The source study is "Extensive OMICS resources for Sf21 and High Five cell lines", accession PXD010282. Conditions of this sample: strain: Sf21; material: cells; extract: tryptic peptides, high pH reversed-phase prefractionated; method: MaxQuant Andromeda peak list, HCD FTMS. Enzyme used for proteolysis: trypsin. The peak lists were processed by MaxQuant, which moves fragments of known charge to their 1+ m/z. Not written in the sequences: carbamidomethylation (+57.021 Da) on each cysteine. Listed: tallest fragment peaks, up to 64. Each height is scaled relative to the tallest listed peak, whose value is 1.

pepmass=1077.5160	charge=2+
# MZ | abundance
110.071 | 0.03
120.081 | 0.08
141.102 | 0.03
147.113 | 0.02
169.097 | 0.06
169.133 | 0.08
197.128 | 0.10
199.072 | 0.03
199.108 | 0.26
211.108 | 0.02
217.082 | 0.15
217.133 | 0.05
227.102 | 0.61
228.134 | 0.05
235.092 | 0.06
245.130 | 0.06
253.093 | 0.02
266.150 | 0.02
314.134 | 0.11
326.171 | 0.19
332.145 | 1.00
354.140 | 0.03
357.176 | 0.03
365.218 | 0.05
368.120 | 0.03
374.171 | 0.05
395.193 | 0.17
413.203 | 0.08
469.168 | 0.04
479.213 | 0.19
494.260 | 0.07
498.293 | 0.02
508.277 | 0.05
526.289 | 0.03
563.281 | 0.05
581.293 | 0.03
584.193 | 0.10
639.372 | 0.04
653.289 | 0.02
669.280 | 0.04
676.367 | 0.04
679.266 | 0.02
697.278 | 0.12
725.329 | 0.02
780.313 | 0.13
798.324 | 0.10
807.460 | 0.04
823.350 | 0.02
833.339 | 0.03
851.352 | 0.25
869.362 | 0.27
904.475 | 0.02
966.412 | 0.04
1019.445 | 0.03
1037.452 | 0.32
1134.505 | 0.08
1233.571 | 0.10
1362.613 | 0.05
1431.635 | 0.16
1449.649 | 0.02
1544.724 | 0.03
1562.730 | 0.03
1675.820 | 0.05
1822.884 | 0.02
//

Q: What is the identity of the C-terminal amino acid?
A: S, that is, serine.

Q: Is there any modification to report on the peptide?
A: No.

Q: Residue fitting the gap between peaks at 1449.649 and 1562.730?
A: Gap: 113.081 | Match: leucine or isoleucine (L/I) | Residue mass: 113.084

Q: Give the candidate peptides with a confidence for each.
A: SEHDDLTAPAPVESILFPES, 99%

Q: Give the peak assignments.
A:
| m/z | ion |
|---|---|
| 235.092 | y2 |
| 332.145 | y3 |
| 479.213 | y4 |
| 217.082 | b2 |
| 354.140 | b3 |
| 469.168 | b4 |
| 584.193 | b5 |
| 697.278 | b6 |
| 798.324 | b7 |
| 869.362 | b8 |
| 966.412 | b9 |
| 1037.452 | b10 |
| 1134.505 | b11 |
| 1233.571 | b12 |
| 1362.613 | b13 |
| 1449.649 | b14 |
| 725.329 | b14²⁺ |
| 1562.730 | b15 |
| 1675.820 | b16 |
| 1822.884 | b17 |
| 314.134 | y3-H2O |
| 199.072 | b2-H2O |
| 679.266 | b6-H2O |
| 780.313 | b7-H2O |
| 851.352 | b8-H2O |
| 1019.445 | b10-H2O |
| 1431.635 | b14-H2O |
| 1544.724 | b15-H2O |
| 669.280 | a6 |
| 141.102 | int(AP-CO) |
| 169.097 | int(AP) |
| 169.133 | int(PV-CO) |
| 197.128 | int(PV) |
| 199.108 | int(PE-CO) |
| 217.133 | int(FP-CO) |
| 227.102 | int(PE) |
| 245.130 | int(FP) |
| 253.093 | int(HD) |
| 266.150 | int(PAP) |
| 326.171 | int(PVE) |
| 365.218 | int(PAPV) |
| 368.120 | int(HDD) |
| 374.171 | int(FPE) |
| 413.203 | int(PVES) |
| 494.260 | int(PAPVE) |
| 526.289 | int(PVESI) |
| 581.293 | int(PAPVES) |
| 639.372 | int(PVESIL) |
| 110.071 | imm(H) |
| 120.081 | imm(F) |

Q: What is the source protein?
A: Sialin (LOC118269352, A0A9R0D4X4, Spodoptera frugiperda), residues 499 to 518; number of other genes with the same peptide: 1.

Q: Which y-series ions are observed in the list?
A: y2, y3 and y4.

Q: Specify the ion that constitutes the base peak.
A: The signal at m/z 332.145 is annotated y3: the last 3 residues (PES), charge 1+.

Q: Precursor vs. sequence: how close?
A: The m/z should be 1077.5155 in theory, so the error is +0.5 ppm.